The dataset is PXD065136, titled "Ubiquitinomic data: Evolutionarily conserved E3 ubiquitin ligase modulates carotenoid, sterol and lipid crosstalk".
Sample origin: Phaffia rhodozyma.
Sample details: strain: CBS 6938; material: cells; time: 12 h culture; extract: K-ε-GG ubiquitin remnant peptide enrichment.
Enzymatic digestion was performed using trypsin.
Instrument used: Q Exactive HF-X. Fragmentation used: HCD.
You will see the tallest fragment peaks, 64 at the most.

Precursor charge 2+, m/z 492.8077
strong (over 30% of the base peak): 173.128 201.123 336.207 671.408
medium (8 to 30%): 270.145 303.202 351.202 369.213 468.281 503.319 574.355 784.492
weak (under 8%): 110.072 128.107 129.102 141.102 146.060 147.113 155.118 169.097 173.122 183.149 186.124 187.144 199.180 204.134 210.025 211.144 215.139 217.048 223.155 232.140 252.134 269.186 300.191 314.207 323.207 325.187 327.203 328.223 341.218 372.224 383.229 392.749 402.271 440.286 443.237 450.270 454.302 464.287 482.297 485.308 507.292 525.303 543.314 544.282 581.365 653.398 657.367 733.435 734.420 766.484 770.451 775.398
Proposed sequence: TVIPATVVGK
Confidence: very high
Chemical formula: C45H81N11O13; Precursor error: -0.7 ppm; Matched intensity: 83%; Bonds covered: 8 of 9; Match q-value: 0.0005; Neutral mass: 983.601 Da
Fragment annotation: 147.113 (y1), 204.134 (y2), 303.202 (y3), 402.271 (y4), 503.319 (y5), 574.355 (y6), 671.408 (y7), 336.207 (y7^2), 784.492 (y8), 392.749 (y8^2), 201.123 (b2), 314.207 (b3), 482.297 (b5), 129.102 (y1-18), 186.124 (y2-18), 485.308 (y5-18), 653.398 (y7-18), 327.203 (y7-18^2), 766.484 (y8-18), 464.287 (b5-18), 173.128 (a2), 454.302 (a5), 141.102 (internal PA-28), 169.097 (internal PA), 183.149 (internal IP-28), 211.144 (internal IP), 252.134 (internal PAT-18), 270.145 (internal PAT), 300.191 (internal TVV), 369.213 (internal PATV), 383.229 (internal IPAT), 468.281 (internal PATVV), 525.303 (internal PATVVG)
Probable second peptide in the scan: TLLLTGNPR, 2+, precursor 492.80. Ions: 215.139 (b2), 328.223 (b3), 443.237 (y4), 544.282 (y5), 657.367 (y6), 770.451 (y7)